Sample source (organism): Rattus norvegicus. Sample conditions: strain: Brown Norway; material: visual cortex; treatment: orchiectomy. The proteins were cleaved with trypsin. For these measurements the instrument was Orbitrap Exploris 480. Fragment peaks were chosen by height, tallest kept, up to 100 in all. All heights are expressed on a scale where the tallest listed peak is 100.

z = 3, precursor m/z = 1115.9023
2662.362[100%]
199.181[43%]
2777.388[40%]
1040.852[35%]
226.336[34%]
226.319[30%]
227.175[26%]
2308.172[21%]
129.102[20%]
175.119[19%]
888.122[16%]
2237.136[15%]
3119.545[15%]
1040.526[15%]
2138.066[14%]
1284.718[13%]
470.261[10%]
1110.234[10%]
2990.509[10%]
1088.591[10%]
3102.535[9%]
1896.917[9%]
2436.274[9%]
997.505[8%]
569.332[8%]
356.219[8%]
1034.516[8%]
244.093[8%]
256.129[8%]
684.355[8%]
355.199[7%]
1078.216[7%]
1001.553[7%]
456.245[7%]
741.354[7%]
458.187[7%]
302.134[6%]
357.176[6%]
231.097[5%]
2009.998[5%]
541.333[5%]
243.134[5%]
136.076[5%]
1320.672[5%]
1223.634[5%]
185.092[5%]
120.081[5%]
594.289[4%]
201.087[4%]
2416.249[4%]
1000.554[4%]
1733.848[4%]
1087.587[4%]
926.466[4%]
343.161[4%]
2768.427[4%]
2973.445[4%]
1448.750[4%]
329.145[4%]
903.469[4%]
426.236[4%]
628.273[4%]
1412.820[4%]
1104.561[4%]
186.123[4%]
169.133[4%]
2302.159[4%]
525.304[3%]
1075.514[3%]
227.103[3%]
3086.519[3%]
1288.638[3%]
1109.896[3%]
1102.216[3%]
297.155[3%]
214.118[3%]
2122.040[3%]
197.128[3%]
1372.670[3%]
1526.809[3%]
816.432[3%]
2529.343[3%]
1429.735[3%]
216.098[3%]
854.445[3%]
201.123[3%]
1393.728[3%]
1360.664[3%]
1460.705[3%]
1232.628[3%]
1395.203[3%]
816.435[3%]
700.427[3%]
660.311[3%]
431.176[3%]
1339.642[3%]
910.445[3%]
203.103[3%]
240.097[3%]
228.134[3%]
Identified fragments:
120.081 → immonium F
136.076 → immonium Y
175.119 → y1
186.123 → internal-NV-CO
199.181 → a2
214.118 → internal-NV
216.098 → internal-EN-CO
227.103 → internal-PE
227.175 → b2
228.134 → internal-VQ
243.134 → internal-IE
244.093 → internal-EN
329.145 → internal-NVD
343.161 → internal-ENV
355.199 → internal-PEK
356.219 → b3
357.176 → internal-IEN
426.236 → internal-PEKA
456.245 → internal-IENV
458.187 → internal-ENVD
470.261 → b4
525.304 → internal-PEKAV
541.333 → a5
569.332 → b5
684.355 → b6
816.432 → y6
910.445 → b8
997.505 → y25^3+
1040.526 → y26^3+
1040.852 → y26^3+ isotope
1075.514 → y8-NH3
1078.216 → y27^3+
1109.896 → p-H2O^3+
1110.234 → p-NH3^3+
1288.638 → y10-NH3
1429.735 → y24-H2O^2+
1460.705 → y12-NH3
1733.848 → y14
1896.917 → y15
2009.998 → y16
2138.066 → y17
2237.136 → y18
2308.172 → y19
2436.274 → y20
2662.362 → y22
2777.388 → y23
2990.509 → y25
3102.535 → y26-NH3
3119.545 → y26
Likeliest peptide: LIENVDPEKAVQLYQQTANVFENEERLR
Conf.: 99%
Also possible: none close
Modified residues: none
Matched intensity: 65%
Bond coverage: 15 of 27
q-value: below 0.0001
Neutral mass: 3344.685 Da